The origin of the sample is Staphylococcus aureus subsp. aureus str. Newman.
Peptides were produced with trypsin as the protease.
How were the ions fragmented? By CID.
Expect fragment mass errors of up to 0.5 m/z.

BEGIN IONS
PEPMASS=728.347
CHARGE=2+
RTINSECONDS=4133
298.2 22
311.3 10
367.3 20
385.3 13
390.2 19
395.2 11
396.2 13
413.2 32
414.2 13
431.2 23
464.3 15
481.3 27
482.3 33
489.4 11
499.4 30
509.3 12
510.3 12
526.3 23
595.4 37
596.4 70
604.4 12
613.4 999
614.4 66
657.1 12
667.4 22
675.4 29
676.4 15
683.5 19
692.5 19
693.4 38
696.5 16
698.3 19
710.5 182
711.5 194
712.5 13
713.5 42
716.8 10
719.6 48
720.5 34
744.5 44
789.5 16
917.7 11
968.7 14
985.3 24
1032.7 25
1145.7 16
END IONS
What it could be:
- YFIDQNADVSQR	very likely, 90%
PTMs: none | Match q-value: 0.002 | From protein: Ribosomal RNA small subunit methyltransferase E (NWMN_1480, A0A0H3K8T5) | Residues: 4-15
Interpreted peaks: 675.4 y6, 1032.7 y9, 667.4 b5, 719.6 precursor-H2O^2, 676.4 y6 isotope